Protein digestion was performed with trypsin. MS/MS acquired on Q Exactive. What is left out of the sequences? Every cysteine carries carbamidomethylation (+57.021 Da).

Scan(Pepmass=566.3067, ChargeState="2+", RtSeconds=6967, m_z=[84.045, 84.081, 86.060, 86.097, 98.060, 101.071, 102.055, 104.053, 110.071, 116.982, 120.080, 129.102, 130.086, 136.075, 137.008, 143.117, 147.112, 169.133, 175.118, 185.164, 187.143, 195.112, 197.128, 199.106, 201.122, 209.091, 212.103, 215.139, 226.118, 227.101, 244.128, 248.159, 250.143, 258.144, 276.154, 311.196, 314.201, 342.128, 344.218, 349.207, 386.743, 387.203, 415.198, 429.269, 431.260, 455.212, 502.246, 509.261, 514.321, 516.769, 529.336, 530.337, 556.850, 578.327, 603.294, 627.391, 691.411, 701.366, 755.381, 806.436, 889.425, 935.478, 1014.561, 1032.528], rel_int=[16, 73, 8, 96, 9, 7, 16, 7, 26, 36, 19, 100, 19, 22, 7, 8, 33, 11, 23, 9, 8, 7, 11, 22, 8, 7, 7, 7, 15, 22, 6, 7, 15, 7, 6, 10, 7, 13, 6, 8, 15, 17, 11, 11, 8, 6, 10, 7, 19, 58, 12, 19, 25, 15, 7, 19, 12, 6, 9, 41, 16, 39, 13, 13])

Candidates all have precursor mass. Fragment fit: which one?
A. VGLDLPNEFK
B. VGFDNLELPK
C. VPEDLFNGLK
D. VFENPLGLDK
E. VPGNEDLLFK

Option C, VPEDLFNGLK. The b and y ion matches total 3 for A, 3 for B, 9 for C, 3 for D and 5 for E.

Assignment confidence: high, 99%
Identified fragments:
| m/z | ion |
|---|---|
| 84.045 | imm E-H2O |
| 84.081 | imm K-NH3 |
| 86.097 | imm L/I |
| 102.055 | imm E |
| 120.080 | imm F |
| 129.102 | y1-H2O |
| 130.086 | y1-NH3 |
| 147.112 | y1 |
| 169.133 | a2 |
| 197.128 | b2 |
| 342.128 | PED internal |
| 431.260 | y4 |
| 455.212 | PEDL internal |
| 516.769 | y9++ |
| 578.327 | y5 |
| 691.411 | y6 |
| 806.436 | y7 |
| 935.478 | y8 |
| 1032.528 | y9 |